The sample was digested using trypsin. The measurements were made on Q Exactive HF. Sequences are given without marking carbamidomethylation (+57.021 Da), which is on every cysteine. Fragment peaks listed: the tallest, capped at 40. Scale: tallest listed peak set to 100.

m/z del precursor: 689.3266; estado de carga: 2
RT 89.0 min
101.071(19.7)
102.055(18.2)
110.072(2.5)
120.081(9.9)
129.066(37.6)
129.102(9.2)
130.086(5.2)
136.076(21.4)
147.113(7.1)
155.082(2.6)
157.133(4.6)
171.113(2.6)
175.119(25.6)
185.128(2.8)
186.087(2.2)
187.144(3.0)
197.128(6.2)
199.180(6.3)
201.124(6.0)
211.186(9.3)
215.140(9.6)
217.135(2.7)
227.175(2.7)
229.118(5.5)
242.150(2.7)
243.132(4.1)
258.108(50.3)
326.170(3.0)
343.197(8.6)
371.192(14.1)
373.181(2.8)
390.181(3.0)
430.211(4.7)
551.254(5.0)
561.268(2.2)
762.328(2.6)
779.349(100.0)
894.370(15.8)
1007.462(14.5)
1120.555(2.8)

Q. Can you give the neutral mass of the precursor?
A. The calculation (m/z − 1.00728) × 2 returns 1376.639 Da.

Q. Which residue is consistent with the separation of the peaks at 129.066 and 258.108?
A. Gap 129.042: glutamate (E), residue mass 129.043.

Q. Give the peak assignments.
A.
175.119 y1
551.254 y4
779.349 y6
390.181 y6^2
894.370 y7
1007.462 y8
1120.555 y9
129.066 b2
258.108 b3
371.192 b4
762.328 y6-NH3
101.071 a2
343.197 a4
199.180 internal II-CO
201.124 internal ID-CO
215.140 internal EI-CO
227.175 internal II
229.118 internal ID
243.132 internal EI
326.170 internal IDP
102.055 imm E
120.081 imm F

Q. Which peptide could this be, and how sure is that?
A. GAEIIDPMNFDR
Match probability: 0.99
Lower-ranked matches: n/a

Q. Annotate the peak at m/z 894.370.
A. The identity of the m/z 894.370 peak is y7: the last 7 residues (DPMNFDR), charge 1+.

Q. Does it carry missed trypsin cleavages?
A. None were missed.

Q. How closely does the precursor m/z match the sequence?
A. Theory gives m/z 689.3270; the error is then -0.6 ppm.